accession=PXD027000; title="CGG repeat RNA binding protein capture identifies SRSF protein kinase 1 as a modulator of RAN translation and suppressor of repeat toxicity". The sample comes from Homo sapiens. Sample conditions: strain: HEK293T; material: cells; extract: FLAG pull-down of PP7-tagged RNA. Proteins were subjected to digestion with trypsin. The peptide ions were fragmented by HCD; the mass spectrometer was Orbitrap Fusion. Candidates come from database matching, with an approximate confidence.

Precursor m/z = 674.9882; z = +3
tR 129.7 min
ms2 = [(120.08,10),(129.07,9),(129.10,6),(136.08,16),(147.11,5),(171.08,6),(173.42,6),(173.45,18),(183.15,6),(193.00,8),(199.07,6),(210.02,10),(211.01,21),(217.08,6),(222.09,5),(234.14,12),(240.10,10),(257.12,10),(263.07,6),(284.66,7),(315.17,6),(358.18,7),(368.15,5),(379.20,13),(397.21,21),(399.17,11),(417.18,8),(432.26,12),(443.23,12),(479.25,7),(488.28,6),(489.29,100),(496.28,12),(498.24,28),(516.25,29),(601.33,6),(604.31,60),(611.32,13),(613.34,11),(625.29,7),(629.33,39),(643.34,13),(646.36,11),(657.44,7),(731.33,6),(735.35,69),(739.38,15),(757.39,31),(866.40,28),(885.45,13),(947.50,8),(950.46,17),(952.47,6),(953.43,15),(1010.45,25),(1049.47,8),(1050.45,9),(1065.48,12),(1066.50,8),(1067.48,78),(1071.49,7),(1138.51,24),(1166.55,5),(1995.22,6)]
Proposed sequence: TPMSVLQQAGGSMMDGPGPR(+6) (secure)
Chemical formula: C76[13C]6H137N25O28S3 | Monoisotopic mass: 2021.9428 Da | Stretches of unproven order: T1-S4, P17-R20
Ion assignments: int AG 129.07, int QQ 257.12, b_4-H2O 399.17, b_4 417.18, y_4 432.26, y_5 489.29, b_5-H2O 498.24, b_5 516.25, a_6 601.33, y_6 604.31, b_6-H2O 611.32, b_6 629.33, y_7 735.35, b_7-H2O 739.38, b_7 757.39, y_8 866.40, b_8 885.45, y_9 953.43, y_10 1010.45, y_11-H2O 1049.47, y_11-NH3 1050.45, y_11 1067.48, y_12 1138.51